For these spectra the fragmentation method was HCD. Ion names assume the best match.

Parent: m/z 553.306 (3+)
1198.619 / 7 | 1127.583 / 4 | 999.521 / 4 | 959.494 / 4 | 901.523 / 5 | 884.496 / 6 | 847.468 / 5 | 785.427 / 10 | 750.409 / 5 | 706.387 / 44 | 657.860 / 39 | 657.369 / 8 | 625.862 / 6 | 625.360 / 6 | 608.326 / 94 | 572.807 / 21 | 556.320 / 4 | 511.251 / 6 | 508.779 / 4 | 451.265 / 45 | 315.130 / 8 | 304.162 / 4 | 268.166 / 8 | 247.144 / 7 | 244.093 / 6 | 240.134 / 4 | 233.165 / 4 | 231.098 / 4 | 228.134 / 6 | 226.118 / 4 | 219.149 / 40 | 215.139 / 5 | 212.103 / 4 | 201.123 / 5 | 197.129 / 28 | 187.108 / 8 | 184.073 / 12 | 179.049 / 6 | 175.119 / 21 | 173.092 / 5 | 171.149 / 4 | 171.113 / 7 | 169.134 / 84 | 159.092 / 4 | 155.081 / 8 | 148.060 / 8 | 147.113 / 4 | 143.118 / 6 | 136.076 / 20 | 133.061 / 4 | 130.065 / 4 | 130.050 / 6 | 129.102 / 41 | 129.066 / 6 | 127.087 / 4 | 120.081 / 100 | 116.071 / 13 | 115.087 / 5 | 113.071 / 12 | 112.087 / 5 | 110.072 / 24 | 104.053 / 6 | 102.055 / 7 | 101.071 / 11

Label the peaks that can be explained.
101.071 → immonium Q
102.055 → immonium E
112.087 → immonium R-NH3
120.081 → immonium F
129.066 → int AG
143.118 → int VA-CO
169.134 → int PV-CO
171.113 → int VA
175.119 → y1
197.129 → int PV
215.139 → int TL
219.149 → a2
228.134 → int VQ
244.093 → int GAD
247.144 → b2
268.166 → int PVA
304.162 → y2
315.130 → int AGAD
451.265 → y7(2+)
508.779 → y8(2+)
511.251 → int PVAGAD
556.320 → y4-NH3
572.807 → y10(2+)
608.326 → y11(2+)
657.369 → y5-NH3
657.860 → y12(2+)
706.387 → y13(2+)
785.427 → y6-NH3
884.496 → y7-NH3
901.523 → y7
999.521 → y8-NH3
1127.583 → y10-NH3
1198.619 → y11-NH3

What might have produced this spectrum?
VFPVAGADVQTLRER, firm, 99%

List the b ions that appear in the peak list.
b2.

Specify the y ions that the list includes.
y1, y2, y7, y8, y10, y11, y12 and y13.

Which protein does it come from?
Sulfhydryl oxidase 1 (QSOX1, O00391), residues 135 to 149.